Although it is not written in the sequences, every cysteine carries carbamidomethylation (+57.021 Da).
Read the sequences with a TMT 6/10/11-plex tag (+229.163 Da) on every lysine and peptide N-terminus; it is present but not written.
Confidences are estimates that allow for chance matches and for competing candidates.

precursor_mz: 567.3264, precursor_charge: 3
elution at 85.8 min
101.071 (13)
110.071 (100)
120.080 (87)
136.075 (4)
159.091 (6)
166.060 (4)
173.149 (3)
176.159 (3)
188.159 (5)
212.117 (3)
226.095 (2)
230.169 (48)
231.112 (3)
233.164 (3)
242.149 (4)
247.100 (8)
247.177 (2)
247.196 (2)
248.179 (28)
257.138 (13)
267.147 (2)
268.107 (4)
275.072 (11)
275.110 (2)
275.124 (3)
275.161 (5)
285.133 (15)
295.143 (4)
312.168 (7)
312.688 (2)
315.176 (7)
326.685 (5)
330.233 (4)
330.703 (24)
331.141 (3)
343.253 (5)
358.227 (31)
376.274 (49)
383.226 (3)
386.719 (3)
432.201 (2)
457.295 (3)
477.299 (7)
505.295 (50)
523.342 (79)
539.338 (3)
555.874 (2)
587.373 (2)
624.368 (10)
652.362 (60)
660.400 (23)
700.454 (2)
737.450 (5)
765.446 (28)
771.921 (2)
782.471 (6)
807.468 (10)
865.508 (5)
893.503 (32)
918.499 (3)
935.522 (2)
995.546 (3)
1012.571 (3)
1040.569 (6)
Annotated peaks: 101.071 = imm. Q | 110.071 = imm. H | 120.080 = imm. F | 230.169 = cleaved tag | 242.149 = internal LQ | 257.138 = internal FH-CO | 267.147 = internal FF-CO | 285.133 = internal FH | 295.143 = internal FF | 330.233 = a1 | 330.703 = y3++ | 358.227 = b1 | 376.274 = y1 | 432.201 = internal FHF | 477.299 = a2 | 505.295 = b2 | 523.342 = y2 | 624.368 = a3 | 652.362 = b3 | 660.400 = y3 | 737.450 = a4 | 765.446 = b4 | 807.468 = y4 | 865.508 = a5 | 893.503 = b5 | 918.499 = y5-NH3 | 935.522 = y5 | 1012.571 = a6 | 1040.569 = b6
Assignment: QFFLQFHFK
Chance of being right: 99%
Modifications: only the fixed ones
Monoisotopic mass: 1698.9652 Da
Precursor error: -4.6 ppm
Matched intensity: 82%
Backbone bonds with an ion: 8 of 8
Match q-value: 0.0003
Residues whose order the peaks leave open: none

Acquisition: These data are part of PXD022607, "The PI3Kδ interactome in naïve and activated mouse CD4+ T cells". Derived from Mus musculus. Sample details: material: CD4+ T cell blasts; extract: streptavidin affinity purification; mixed: p110δ-AviTag vs control pull-down, unstimulated vs TCR-stimulated. Digestion: trypsin. Acquisition details: instrument Q Exactive Plus, fragmentation HCD.